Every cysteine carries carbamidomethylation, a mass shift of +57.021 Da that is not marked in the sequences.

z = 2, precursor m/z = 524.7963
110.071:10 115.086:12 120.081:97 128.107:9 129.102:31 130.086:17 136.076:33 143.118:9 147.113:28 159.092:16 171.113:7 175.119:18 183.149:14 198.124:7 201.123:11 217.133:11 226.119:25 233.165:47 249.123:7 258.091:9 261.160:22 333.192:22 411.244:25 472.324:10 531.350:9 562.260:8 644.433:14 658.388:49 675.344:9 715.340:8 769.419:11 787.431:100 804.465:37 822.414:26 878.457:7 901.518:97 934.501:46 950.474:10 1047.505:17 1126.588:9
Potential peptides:
- FPCIIVTAK, 0.98
Modifications: only the fixed ones | Mass error: -0.6 ppm | Intensity explained: 48% | Backbone bonds with an ion: 5 of 8
Interpreted peaks:
- immonium F, 120.081
- y_1-H2O, 129.102
- y_1-NH3, 130.086
- y_1, 147.113
- y_2-NH3, 201.123
- a_2, 217.133
- int. PC, 258.091
- y_5, 531.350
- y_6, 644.433
- y_7-NH3, 787.431
- y_7, 804.465
- y_8, 901.518

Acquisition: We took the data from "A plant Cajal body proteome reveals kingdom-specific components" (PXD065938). organism=Nicotiana benthamiana. Conditions of this sample: material: leaf nuclear fractions and isolated Cajal bodies; extract: fluorescence-activated sorted nuclei and particles, crosslink reversed; method: label-free, Orbitrap Exploris 480, top20 HCD; pooled peak list. Proteins were proteolysed with trypsin. Multiply charged fragments may be listed at their singly charged m/z, since the data were charge-deconvoluted.